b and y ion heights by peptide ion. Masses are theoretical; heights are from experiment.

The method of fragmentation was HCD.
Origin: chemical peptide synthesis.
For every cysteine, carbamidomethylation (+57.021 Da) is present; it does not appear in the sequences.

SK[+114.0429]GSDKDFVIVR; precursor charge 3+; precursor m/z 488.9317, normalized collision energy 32
175.119 | 21.00 <y1>
194.139 | 2.00 <y3(2+)>
274.187 | 16.00 <y2>
330.177 | 11.00 <b2>
387.271 | 71.00 <y3>
416.693 | 7.00 <b7(2+)>
438.769 | 14.00 <y7(2+)>
474.231 | 2.00 <b4>
486.340 | 58.01 <y4>
490.228 | 3.00 <b8(2+)>
496.282 | 6.00 <y8(2+)>
539.798 | 9.00 <y9(2+)>
568.309 | 100.00 <y10(2+)>
589.258 | 5.00 <b5>
633.408 | 64.99 <y5>
689.378 | 6.00 <y11(2+)>
717.353 | 3.00 <b6>
748.435 | 60.01 <y6>
832.380 | 7.00 <b7>
876.530 | 6.00 <y7>
979.448 | 5.00 <b8>
991.557 | 5.00 <y8>
1135.611 | 6.00 <y10>

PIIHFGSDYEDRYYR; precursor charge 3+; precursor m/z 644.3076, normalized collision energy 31
175.119 | 13.00 <y1>
211.144 | 70.02 <b2>
324.228 | 12.00 <b3>
329.177 | 17.00 <y4(2+)>
338.182 | 2.00 <y2>
386.690 | 17.00 <y5(2+)>
434.222 | 1.00 <b8(2+)>
461.287 | 10.00 <b4>
501.246 | 5.00 <y3>
532.743 | 45.00 <y7(2+)>
590.257 | 2.00 <y8(2+)>
608.355 | 4.00 <b5>
633.773 | 4.00 <y9(2+)>
657.347 | 9.00 <y4>
662.284 | 54.98 <y10(2+)>
735.818 | 100.00 <y11(2+)>
772.374 | 2.00 <y5>
804.347 | 85.01 <y12(2+)>
860.889 | 54.00 <y13(2+)>
867.436 | 4.00 <b8>
917.431 | 8.00 <y14(2+)>
1064.480 | 4.00 <y7>

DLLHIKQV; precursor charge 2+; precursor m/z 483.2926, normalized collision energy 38
118.086 | 17.50 <y1>
229.118 | 100.00 <b2>
240.134 | 10.00 <b4(2+)>
246.145 | 22.50 <y2>
312.695 | 22.50 <y5(2+)>
342.202 | 5.00 <b3>
360.724 | 5.00 <b6(2+)>
369.237 | 10.00 <y6(2+)>
374.240 | 39.99 <y3>
424.753 | 2.50 <b7(2+)>
479.261 | 89.99 <b4>
487.324 | 15.00 <y4>
592.345 | 27.49 <b5>
624.383 | 22.50 <y5>
720.440 | 10.00 <b6>
737.467 | 7.50 <y6>

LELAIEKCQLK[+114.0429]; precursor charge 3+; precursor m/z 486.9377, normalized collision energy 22
243.134 | 60.01 <b2>
261.156 | 24.00 <y1>
356.218 | 12.00 <b3>
374.240 | 7.00 <y2>
395.716 | 2.00 <y5(2+)>
427.255 | 9.00 <b4>
460.237 | 8.00 <y6(2+)>
516.779 | 25.00 <y7(2+)>
540.339 | 2.00 <b5>
543.287 | 5.00 <b9(2+)>
552.298 | 36.01 <y8(2+)>
599.829 | 4.00 <b10(2+)>
608.840 | 100.00 <y9(2+)>
662.329 | 3.00 <y4>
673.361 | 33.01 <y10(2+)>
790.424 | 6.00 <y5>
919.467 | 9.00 <y6>
957.507 | 4.00 <b8>
1032.551 | 5.00 <y7>
1085.566 | 4.00 <b9>

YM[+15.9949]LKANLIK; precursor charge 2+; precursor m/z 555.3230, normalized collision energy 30
147.113 | 46.00 <y1>
244.166 | 4.00 <y4(2+)>
260.197 | 18.99 <y2>
311.106 | 45.00 <b2>
373.281 | 7.00 <y3>
400.274 | 6.00 <y7(2+)>
424.190 | 7.00 <b3>
473.791 | 20.00 <y8(2+)>
686.456 | 31.01 <y6>
737.365 | 4.00 <b6>
799.540 | 100.00 <y7>
850.449 | 11.00 <b7>
946.575 | 15.00 <y8>
963.533 | 7.00 <b8>

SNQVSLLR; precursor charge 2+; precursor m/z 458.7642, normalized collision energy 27
175.119 | 10.00 <y1>
202.082 | 26.00 <b2>
244.663 | 1.00 <y4(2+)>
288.203 | 11.00 <y2>
330.141 | 21.00 <b3>
358.227 | 4.00 <y6(2+)>
401.287 | 10.00 <y3>
415.248 | 2.00 <y7(2+)>
429.209 | 5.00 <b4>
488.319 | 100.00 <y4>
587.388 | 62.01 <y5>
715.446 | 50.00 <y6>

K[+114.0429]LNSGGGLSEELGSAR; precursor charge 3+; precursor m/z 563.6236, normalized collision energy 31
175.119 | 6.00 <y1>
246.156 | 5.00 <y2>
252.150 | 4.00 <y5(2+)>
307.666 | 2.00 <b5(2+)>
333.188 | 14.00 <y3>
336.177 | 2.00 <b6(2+)>
356.229 | 7.00 <b2>
364.688 | 2.00 <b7(2+)>
390.210 | 100.00 <y4>
421.230 | 2.00 <b8(2+)>
424.709 | 2.00 <y8(2+)>
464.746 | 6.00 <b9(2+)>
470.272 | 6.00 <b3>
503.294 | 54.00 <y5>
529.267 | 2.00 <b10(2+)>
557.304 | 3.00 <b4>
593.789 | 3.00 <b11(2+)>
614.326 | 11.00 <b5>
632.336 | 54.00 <y6>
671.347 | 8.00 <b6>
728.369 | 50.98 <b7>
761.379 | 32.01 <y7>
841.453 | 26.00 <b8>
848.411 | 60.99 <y8>
928.485 | 8.00 <b9>
961.495 | 1.00 <y9>
1057.527 | 7.00 <b10>
1186.570 | 10.00 <b11>

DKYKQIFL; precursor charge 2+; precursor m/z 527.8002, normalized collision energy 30
132.102 | 35.01 <y1>
244.129 | 30.00 <b2>
279.170 | 100.00 <y2>
388.719 | 18.33 <b6(2+)>
407.193 | 20.00 <b3>
462.253 | 36.67 <b7(2+)>
470.287 | 21.67 <y7(2+)>
520.313 | 5.00 <y4>
535.287 | 15.00 <b4>
663.346 | 25.00 <b5>
776.430 | 66.65 <b6>
811.471 | 41.67 <y6>
923.499 | 25.00 <b7>